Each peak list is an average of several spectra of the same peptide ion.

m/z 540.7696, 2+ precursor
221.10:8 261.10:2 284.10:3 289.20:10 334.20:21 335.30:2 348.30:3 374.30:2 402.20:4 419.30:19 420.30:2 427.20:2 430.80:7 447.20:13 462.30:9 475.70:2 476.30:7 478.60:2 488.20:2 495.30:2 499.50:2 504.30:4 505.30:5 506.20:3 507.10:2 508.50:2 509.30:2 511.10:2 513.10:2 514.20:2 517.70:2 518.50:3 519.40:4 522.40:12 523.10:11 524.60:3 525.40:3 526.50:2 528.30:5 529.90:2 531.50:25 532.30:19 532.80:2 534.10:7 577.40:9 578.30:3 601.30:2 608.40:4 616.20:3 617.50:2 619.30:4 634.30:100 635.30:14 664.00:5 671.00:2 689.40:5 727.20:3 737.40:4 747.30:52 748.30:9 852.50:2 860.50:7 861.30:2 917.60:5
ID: YGLLGDNGSGK [0.99]
Calculated mass: 1079.5247 Da
Share of listed intensity explained: 62%
Organism: Schizosaccharomyces pombe
Fragment assignments:
  634.30 y7
  747.30 y8
  334.20 b3
  419.30 a4
  635.30 y7 M+1
  447.20 b4
  289.20 y6^2
  462.30 y5
  748.30 y8 M+1
  577.40 y6
  221.10 b2
  860.50 y9
  476.30 a5
  619.30 b6
  504.30 b5
  348.30 y4
  616.20 y7-18
  578.30 y6 M+1
  374.30 y8^2
  601.30 b6-18

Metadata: Source species: Schizosaccharomyces pombe. The fragmentation method was CID. Fragment m/z values are accurate only to about 0.5.